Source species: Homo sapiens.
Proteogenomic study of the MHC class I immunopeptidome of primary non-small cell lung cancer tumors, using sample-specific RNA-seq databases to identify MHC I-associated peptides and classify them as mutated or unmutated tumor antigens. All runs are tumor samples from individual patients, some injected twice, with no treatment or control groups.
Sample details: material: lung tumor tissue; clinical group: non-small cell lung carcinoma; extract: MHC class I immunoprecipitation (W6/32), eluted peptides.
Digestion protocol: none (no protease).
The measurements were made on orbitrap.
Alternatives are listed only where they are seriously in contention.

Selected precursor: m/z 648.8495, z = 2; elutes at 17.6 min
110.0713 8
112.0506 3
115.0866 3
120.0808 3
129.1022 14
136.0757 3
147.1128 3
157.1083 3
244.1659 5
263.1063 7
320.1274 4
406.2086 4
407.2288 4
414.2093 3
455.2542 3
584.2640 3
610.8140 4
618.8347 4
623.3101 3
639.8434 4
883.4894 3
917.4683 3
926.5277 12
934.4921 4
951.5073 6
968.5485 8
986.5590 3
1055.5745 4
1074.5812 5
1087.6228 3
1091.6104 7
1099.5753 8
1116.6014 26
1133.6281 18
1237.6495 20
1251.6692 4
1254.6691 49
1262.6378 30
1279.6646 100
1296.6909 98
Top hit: RQERNKRFY
Probability correct: 90%
Elemental formula: C56H89N21O15 | Mass error: -0.2 ppm | Intensity explained: 25% | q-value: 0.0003 | Protein's organism: Homo sapiens | Residues the ladder does not order: R1-E3, R4-R7, F8-Y9
Marked peaks:
* 1296.6909 = prec
* 968.5485 = b7
* 951.5073 = b7-NH3
* 639.8434 = prec-H2O(2+)
* 120.0808 = imm F
* 414.2093 = b3
* 136.0757 = imm Y
* 883.4894 = y6